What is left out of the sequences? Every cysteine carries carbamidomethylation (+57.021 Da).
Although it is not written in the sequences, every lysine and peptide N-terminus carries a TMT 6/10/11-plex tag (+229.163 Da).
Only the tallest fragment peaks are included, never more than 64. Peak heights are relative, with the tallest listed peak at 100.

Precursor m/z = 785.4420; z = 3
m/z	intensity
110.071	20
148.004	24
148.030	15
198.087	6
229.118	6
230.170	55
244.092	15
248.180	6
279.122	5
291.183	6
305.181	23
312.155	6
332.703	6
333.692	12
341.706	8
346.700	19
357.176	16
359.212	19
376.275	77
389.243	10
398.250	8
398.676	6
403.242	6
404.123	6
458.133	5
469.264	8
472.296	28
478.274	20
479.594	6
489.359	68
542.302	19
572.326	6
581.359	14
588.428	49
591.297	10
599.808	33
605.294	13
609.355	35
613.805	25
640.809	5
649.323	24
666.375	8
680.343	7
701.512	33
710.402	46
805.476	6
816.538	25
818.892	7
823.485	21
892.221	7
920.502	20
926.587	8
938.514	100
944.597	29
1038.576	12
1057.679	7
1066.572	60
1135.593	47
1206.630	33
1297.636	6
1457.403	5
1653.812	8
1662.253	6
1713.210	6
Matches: {"ELHTLDQCAIQDIVLK": "almost certain"}
PTMs: only the fixed ones
Chemical formula: C98[13C]8H178N24[15N]2O31S
Monoisotopic mass: 2353.3081 Da
Precursor error: -1.7 ppm
Intensity explained: 73%
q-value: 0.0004
From protein: Nesprin-2 (Syne2, Q6ZWQ0)
Order not shown by the fragments: none
Identified fragments:
m/z 110.07: imm. H
m/z 229.12: internal LD
m/z 230.17: whole tag
m/z 244.09: internal DQ
m/z 305.18: b3++
m/z 346.70: b4-H2O++
m/z 357.18: internal LDQ
m/z 359.21: b1
m/z 376.28: y1
m/z 403.24: b5-H2O++
m/z 404.12: internal DQC
m/z 472.30: b2
m/z 489.36: y2
m/z 581.36: a3
m/z 588.43: y3
m/z 605.29: b8-NH3++
m/z 609.36: b3
m/z 613.81: b8++
m/z 640.81: b9-NH3++
m/z 649.32: b9++
m/z 701.51: y4
m/z 710.40: b4
m/z 805.48: b5-H2O
m/z 816.54: y5
m/z 818.89: b12-NH3++
m/z 823.49: b5
m/z 920.50: b6-H2O
m/z 926.59: y6-H2O
m/z 938.51: b6
m/z 944.60: y6
m/z 1038.58: a7
m/z 1057.68: y7
m/z 1066.57: b7
m/z 1297.64: b9
m/z 1653.81: b12

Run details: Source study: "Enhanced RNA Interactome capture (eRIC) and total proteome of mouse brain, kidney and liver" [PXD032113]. Sample source (organism): Mus musculus. Sample conditions: strain: C57BL/6J; genotype: wild type. Digestion was done with trypsin. The measurements were made on Orbitrap Fusion Lumos.